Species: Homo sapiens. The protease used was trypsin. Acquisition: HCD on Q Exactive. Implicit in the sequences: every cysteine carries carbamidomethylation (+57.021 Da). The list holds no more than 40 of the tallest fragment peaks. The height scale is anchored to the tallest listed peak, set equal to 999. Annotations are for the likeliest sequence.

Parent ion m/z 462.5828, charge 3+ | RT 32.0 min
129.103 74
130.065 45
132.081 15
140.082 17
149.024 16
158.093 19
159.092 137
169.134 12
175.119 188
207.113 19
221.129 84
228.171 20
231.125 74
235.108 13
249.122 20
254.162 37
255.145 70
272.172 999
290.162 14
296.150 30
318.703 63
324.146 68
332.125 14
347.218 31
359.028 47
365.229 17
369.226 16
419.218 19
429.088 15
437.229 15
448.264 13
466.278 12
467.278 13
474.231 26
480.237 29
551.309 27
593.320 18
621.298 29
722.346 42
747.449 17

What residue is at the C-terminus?
Arginine, R.

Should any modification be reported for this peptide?
No, there is none to report.

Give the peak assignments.
272.172 = y2 | 175.119 = y1 | 159.092 = imm. W | 221.129 = int TF-CO | 255.145 = y2-NH3 | 324.146 = int HW | 722.346 = y6 | 254.162 = y2-H2O | 347.218 = b3-H2O | 296.150 = int HW-CO | 621.298 = y5 | 551.309 = b4 | 474.231 = y4 | 249.122 = int TF | 228.171 = b2 | 207.113 = int FS-CO | 158.093 = y1-NH3 | 365.229 = b3 | 437.229 = int HWI | 235.108 = int FS

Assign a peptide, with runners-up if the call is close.
1. VKHWITFSDPR	very strong

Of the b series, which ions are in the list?
b2, b3 and b4.

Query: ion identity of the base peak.
m/z: 272.172 | Ion: y2 | Description: the last 2 residues (PR), charge 1+

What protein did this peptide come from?
Lactase-like protein (LCTL, Q6UWM7), residues 193 to 203.